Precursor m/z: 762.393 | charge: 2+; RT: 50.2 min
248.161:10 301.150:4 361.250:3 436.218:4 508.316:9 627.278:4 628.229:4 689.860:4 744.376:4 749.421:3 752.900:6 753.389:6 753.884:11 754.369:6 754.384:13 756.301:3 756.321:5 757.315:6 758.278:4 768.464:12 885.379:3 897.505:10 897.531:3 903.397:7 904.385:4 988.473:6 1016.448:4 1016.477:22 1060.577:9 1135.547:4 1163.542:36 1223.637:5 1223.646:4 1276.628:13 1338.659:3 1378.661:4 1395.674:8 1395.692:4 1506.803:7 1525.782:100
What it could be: {"KGDYYEFLFLTK": 0.99}
Calculated mass: 1522.7708 Da
Explained intensity: 54%
Bond coverage: 10 of 11
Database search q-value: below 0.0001
Assigned peaks: 248.161 y2; 361.250 y3; 508.316 y4; 768.464 y6; 897.505 y7; 1060.577 y8; 1223.637 y9; 1338.659 y10; 1395.692 y11; 301.150 b3; 627.278 b5; 756.321 b6; 903.397 b7; 1016.477 b8; 1163.542 b9; 1276.628 b10; 1378.661 y11-NH3; 885.379 b7-H2O; 988.473 a8; 1135.547 a9; 753.389 parent-H2O²⁺; 753.884 parent-NH3²⁺; 754.384 parent-NH3²⁺+i

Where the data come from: The sample originates from Chryseobacterium nematophagum. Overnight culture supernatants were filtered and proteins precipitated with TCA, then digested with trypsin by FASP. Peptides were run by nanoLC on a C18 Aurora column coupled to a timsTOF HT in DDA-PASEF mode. Conditions of this sample: material: culture supernatant (secreted proteins); time: overnight culture; extract: TCA precipitation. Peptides were generated by digestion with trypsin. The measurements were made on timsTOF HT.